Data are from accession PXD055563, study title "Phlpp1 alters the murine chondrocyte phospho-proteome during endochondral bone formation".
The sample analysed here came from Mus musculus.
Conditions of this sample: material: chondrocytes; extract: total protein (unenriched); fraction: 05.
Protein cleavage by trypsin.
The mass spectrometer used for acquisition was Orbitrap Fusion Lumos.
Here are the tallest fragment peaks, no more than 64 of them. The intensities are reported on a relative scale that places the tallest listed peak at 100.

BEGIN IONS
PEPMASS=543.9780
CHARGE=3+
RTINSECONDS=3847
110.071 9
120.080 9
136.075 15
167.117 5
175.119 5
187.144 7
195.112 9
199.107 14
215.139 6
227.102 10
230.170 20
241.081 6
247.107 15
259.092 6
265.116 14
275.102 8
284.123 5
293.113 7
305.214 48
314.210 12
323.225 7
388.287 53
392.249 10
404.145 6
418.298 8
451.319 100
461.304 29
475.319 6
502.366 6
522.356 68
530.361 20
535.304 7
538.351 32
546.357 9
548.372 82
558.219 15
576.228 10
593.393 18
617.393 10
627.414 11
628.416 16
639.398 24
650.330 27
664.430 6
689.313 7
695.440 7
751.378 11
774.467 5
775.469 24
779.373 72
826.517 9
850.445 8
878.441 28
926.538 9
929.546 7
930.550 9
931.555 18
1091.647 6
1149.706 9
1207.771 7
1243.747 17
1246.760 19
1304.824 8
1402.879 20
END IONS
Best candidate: (tmtpro)-TEDEVLTSK(tmtpro)
Probability: 0.99
Mods: a TMTpro tag on the N-terminus and a TMTpro tag on K9 | Chemical formula: C58[13C]14H122N12[15N]4O25 | Precursor mass error: +0.2 ppm | Matched intensity: 32% | Bond coverage: 7 of 8 | Protein match: Telomerase RNA component interacting RNase (Trir, Q9D735) | Organism: Mus musculus | Residues the ladder does not order: T1-E2
Ions assigned: {"cleaved tag": 305.214, "y1": 451.319, "b2": 535.304, "y2": 538.351, "y3": 639.398, "b3": 650.330, "a4": 751.378, "b4": 779.373, "a5": 850.445, "b5": 878.441}